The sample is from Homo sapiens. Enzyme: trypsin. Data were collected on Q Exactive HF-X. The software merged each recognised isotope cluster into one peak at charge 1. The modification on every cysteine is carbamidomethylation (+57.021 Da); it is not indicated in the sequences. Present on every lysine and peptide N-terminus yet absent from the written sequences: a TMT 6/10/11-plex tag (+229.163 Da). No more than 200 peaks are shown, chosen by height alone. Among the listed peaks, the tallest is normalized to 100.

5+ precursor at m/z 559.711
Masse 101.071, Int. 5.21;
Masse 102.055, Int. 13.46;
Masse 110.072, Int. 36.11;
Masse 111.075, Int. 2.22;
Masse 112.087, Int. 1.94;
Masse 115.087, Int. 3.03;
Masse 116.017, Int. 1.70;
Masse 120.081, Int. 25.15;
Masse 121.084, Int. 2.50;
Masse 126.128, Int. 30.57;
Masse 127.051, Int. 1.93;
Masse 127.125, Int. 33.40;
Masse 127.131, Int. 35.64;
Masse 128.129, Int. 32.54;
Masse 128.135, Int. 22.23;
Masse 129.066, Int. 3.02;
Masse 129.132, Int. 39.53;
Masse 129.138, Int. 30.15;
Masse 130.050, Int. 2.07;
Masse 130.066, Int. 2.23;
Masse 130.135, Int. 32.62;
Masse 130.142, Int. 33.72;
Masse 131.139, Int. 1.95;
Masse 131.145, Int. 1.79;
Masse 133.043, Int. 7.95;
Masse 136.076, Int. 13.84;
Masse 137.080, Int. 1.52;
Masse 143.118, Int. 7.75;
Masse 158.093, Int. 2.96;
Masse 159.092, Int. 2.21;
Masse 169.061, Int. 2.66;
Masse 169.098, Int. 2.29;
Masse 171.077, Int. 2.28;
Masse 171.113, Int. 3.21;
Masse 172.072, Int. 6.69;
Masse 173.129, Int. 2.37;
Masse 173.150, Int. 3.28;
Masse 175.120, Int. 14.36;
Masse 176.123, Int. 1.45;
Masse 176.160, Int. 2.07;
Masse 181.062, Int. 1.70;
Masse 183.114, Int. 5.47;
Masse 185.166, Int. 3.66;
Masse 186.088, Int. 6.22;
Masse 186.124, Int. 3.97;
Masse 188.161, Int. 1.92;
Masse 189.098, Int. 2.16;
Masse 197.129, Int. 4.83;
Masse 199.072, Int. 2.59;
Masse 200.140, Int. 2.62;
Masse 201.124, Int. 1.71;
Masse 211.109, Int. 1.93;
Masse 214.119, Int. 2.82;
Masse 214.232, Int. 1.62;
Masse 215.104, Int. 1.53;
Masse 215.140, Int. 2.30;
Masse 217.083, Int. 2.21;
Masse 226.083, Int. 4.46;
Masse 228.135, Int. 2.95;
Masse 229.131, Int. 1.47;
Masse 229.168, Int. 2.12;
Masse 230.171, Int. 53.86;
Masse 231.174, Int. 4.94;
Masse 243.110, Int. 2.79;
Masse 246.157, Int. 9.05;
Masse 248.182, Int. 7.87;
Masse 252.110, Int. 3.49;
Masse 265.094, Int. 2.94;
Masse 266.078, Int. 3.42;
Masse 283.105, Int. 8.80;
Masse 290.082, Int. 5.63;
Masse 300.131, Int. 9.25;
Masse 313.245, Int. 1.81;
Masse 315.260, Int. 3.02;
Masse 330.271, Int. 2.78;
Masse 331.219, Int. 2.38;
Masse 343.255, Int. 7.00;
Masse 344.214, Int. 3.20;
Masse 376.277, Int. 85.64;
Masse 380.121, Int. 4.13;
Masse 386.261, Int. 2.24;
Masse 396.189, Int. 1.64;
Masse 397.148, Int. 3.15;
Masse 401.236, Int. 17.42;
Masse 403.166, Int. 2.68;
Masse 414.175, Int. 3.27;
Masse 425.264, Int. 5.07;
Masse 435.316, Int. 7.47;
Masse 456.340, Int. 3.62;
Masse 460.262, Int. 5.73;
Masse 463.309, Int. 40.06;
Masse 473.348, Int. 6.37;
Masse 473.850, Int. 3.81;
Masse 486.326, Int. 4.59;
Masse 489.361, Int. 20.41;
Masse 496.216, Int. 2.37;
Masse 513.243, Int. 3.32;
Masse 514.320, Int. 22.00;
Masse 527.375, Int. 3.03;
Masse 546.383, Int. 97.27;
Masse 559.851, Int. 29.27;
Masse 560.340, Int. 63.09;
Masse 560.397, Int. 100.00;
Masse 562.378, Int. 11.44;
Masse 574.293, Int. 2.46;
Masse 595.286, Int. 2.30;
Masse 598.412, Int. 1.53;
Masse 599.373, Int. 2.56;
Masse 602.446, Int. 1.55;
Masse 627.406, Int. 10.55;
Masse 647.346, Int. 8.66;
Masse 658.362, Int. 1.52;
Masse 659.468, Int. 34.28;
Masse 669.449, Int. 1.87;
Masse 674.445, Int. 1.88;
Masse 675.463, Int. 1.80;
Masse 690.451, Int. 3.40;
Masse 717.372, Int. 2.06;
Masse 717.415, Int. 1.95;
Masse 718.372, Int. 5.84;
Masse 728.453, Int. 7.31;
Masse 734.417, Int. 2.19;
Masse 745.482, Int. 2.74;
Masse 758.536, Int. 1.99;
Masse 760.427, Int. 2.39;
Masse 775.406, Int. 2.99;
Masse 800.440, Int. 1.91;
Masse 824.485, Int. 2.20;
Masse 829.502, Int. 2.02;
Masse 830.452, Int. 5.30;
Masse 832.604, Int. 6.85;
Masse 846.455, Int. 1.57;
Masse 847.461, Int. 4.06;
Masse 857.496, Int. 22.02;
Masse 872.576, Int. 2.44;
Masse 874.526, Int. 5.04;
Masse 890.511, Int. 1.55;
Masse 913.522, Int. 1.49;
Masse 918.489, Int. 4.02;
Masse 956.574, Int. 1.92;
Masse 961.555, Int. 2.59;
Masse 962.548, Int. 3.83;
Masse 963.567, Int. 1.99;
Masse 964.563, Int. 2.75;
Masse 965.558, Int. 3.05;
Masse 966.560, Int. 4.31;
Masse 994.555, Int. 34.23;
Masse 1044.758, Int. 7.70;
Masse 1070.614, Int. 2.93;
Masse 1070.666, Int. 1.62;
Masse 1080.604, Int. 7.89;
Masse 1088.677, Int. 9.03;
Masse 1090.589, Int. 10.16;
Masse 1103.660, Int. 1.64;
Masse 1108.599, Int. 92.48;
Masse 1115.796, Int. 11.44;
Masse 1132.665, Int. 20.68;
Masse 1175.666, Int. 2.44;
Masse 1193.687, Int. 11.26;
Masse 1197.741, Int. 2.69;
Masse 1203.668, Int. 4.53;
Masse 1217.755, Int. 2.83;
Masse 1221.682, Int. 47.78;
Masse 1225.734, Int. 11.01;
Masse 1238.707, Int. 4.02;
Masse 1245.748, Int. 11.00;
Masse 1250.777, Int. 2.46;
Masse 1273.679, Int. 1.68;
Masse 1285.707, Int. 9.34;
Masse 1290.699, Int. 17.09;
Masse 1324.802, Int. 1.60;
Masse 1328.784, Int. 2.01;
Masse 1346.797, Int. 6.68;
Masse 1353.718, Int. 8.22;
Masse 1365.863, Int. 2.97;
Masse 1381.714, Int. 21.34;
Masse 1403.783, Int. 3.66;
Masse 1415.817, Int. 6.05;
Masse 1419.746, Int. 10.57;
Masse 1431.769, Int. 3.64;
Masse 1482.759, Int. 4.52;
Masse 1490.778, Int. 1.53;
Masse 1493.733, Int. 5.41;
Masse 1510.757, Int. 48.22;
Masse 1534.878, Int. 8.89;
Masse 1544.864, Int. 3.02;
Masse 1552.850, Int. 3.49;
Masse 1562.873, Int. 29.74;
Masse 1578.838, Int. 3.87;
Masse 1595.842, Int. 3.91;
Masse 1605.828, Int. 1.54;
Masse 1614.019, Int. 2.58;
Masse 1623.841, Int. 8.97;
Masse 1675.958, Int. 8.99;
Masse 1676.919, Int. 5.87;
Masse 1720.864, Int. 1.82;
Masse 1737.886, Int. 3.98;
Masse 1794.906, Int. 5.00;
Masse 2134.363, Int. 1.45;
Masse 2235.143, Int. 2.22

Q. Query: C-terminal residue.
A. K = lysine.

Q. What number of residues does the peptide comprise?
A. Length: 21 residues.

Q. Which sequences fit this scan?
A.
1) NGLLTEHNICEINGQNVIGLK, 99%

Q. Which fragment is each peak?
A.
101.07 immonium Q
102.06 immonium E
110.07 immonium H
111.08 immonium H isotope
126.13 reporter
127.13 reporter
127.13 reporter
128.13 reporter
128.14 reporter
129.13 reporter
129.14 reporter
130.14 reporter
130.14 reporter
131.14 reporter
131.15 reporter
133.04 immonium C(cam)
143.12 GL-CO internal
158.09 GQ-CO internal
171.11 GL internal
172.07 NG internal
186.09 GQ internal
186.12 NV-CO internal
197.13 LT-H2O internal
200.14 NI-CO internal
214.12 NV internal
215.14 LT internal
228.14 NI internal
230.17 cleaved tag
231.17 cleaved tag isotope
243.11 QN internal
252.11 HN internal
290.08 CE internal
300.13 NGQ internal
344.21 b1
376.28 y1
401.24 b2
403.17 ICE internal
414.18 NGQN internal
486.33 a3
489.36 y2
514.32 b3
546.38 y3
627.41 b4
659.47 y4
728.45 b5
758.54 y5
829.50 a6
857.50 b6
872.58 y6
966.56 a7
994.56 b7
1080.60 a8
1090.59 b8-H2O
1108.60 b8
1193.69 a9
1203.67 b9-H2O
1221.68 b9
1353.72 a10
1381.71 b10
1482.76 a11
1493.73 b11-NH3
1510.76 b11
1595.84 a12
1605.83 b12-H2O
1623.84 b12
1720.86 b13-NH3
1737.89 b13
1794.91 b14